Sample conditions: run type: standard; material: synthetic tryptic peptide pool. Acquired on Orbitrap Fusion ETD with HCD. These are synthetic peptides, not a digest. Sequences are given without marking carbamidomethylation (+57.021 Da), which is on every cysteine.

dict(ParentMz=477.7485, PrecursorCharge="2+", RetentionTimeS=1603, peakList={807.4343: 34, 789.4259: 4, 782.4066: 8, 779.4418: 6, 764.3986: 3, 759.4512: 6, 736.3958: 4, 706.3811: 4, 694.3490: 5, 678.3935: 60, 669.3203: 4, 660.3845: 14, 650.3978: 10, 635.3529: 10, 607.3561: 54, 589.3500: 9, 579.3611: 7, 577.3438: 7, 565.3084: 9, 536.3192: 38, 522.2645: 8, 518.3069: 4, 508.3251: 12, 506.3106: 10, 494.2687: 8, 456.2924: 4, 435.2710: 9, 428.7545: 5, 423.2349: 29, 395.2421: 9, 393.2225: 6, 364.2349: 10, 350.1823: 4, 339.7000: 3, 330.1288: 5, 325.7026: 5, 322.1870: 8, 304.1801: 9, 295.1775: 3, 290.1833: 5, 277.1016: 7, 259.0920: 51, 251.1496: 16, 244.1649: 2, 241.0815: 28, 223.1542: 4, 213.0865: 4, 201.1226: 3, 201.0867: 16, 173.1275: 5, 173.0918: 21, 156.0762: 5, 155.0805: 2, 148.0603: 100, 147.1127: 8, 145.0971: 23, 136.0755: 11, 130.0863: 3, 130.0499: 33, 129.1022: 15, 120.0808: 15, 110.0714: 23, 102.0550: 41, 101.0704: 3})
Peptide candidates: {"TALHLAAEE": "almost certain"}
Modified residues: none | Error: +0.7 ppm | Explained intensity: 78% | Cleavages seen: 7 of 8 | Neutral mass: 953.482 Da
What each peak is: 102.0550: imm E; 110.0714: imm H; 130.0499: y_1-H2O; 145.0971: a_2; 148.0603: y_1; 155.0805: b_2-H2O; 173.0918: b_2; 201.0867: int(AE); 223.1542: int(LH-CO); 251.1496: int(LH); 259.0920: y_2-H2O; 277.1016: y_2; 295.1775: b_6-H2O(2+); 304.1801: b_6(2+); 322.1870: int(ALH); 330.1288: y_3-H2O; 339.7000: b_7(2+); 364.2349: int(LHL); 393.2225: int(HLAA); 395.2421: a_4; 423.2349: b_4; 435.2710: int(ALHL); 508.3251: a_5; 518.3069: b_5-H2O; 536.3192: b_5; 579.3611: a_6; 589.3500: b_6-H2O; 607.3561: b_6; 650.3978: a_7; 660.3845: b_7-H2O; 669.3203: y_6; 678.3935: b_7; 764.3986: y_7-H2O; 779.4418: a_8; 782.4066: y_7; 789.4259: b_8-H2O; 807.4343: b_8